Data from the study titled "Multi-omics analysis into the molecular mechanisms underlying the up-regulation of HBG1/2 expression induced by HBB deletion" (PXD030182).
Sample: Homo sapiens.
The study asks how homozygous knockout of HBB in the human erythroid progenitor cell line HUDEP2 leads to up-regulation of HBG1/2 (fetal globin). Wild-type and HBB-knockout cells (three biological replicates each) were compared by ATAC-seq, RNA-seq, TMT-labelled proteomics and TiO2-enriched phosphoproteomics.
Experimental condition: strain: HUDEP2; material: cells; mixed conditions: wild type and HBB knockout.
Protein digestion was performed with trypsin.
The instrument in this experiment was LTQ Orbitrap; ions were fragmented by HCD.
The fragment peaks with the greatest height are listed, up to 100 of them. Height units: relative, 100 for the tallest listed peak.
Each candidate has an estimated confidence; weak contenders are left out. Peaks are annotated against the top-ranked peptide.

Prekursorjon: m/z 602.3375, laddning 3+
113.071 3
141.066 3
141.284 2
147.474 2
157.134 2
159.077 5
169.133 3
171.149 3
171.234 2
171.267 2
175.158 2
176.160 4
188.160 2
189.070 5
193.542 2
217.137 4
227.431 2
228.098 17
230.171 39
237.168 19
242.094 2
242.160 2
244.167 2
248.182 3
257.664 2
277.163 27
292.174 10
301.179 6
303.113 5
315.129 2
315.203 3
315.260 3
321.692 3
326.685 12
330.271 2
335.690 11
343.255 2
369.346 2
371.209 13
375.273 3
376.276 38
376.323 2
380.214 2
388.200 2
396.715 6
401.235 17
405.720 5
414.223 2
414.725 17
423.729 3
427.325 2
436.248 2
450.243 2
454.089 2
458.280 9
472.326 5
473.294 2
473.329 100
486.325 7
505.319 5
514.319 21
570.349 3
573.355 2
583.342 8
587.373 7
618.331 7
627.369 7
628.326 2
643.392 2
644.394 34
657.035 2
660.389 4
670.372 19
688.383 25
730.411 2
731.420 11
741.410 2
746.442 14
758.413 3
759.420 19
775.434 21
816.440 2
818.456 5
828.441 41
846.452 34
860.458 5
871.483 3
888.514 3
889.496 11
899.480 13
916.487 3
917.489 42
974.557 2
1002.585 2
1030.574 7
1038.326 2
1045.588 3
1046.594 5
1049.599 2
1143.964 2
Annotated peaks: 376.28 is y1 +K[TMT6plex], 473.33 is y2 +P, 237.17 is y2^2, 587.37 is y3 +N, 644.39 is y4 +G, 775.43 is y5 +M, 888.51 is y6 +I, 1046.59 is y8 +SA, 401.24 is b2 +[TMT6plex]-GN, 514.32 is b3 +L, 688.38 is b5 +SS, 759.42 is b6 +A, 846.45 is b7 +S, 917.49 is b8 +A, 1030.57 is b9 +I, 570.35 is y3-17, 627.37 is y4-17, 758.41 is y5-17, 436.25 is y6-17^2, 583.34 is b4-18, 670.37 is b5-18, 741.41 is b6-18, 828.44 is b7-18, 899.48 is b8-18, 486.33 is a3, 660.39 is a5, 818.46 is a7, 889.50 is a8, 1002.59 is a9, 141.07 is int SA-18, 159.08 is int SA, 189.07 is int MG, 303.11 is int MGN, 230.17 is tag ion
Candidates, best first:
* [TMT6plex]-GNLSSASAIMGNPK[TMT6plex] (0.99)
Modified residues: a TMT 6/10/11-plex tag on the N-terminus and a TMT 6/10/11-plex tag on K14
Precursor error: -0.7 ppm
Share of listed intensity explained: 67%
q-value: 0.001
Measured neutral mass: 1803.991 Da